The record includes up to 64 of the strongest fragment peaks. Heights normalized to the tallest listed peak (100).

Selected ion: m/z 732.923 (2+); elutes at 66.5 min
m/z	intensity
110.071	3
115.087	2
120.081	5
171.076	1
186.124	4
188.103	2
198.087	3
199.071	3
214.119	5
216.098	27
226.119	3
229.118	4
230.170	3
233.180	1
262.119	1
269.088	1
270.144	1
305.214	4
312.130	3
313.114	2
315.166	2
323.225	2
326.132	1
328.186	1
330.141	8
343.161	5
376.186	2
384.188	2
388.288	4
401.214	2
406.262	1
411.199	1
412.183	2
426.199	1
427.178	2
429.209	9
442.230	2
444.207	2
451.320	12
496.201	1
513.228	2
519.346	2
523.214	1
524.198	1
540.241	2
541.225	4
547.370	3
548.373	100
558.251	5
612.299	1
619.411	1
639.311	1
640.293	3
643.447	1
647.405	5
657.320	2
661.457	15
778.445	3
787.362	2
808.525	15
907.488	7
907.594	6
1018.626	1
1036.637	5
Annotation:
  451.320 y1
  548.373 y2
  661.457 y3
  808.525 y4
  907.594 y5
  1036.637 y6
  216.098 b2
  330.141 b3
  429.209 b4
  558.251 b5
  657.320 b6
  643.447 y3-H2O
  1018.626 y6-H2O
  198.087 b2-H2O
  199.071 b2-NH3
  312.130 b3-H2O
  313.114 b3-NH3
  411.199 b4-H2O
  412.183 b4-NH3
  540.241 b5-H2O
  541.225 b5-NH3
  639.311 b6-H2O
  640.293 b6-NH3
  787.362 b7-NH3
  188.103 a2
  401.214 a4
  186.124 int. NV-CO
  214.119 int. NV
  229.118 int. VE
  315.166 int. TNV
  328.186 int. VEV
  343.161 int. NVE
  376.186 int. EVF
  442.230 int. NVEV
  444.207 int. TNVE
  120.081 imm. F
  305.214 intact tag
Proposed peptide: NTNVEVFLPK[+304.2071]
Confidence: 99%
Close rivals: none
Mods: a TMTpro tag on K10 | Formula: C61[13C]7H110N14[15N]2O19 | Explained intensity: 82% | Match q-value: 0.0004 | Protein match: Serpin family B member 9 (Serpinb9, A0A8I6A0T8) | Order taken from the database: N1-T2

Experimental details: organism=Rattus norvegicus. The peptides come from proteins digested with trypsin. The measurements were made on Q Exactive HF.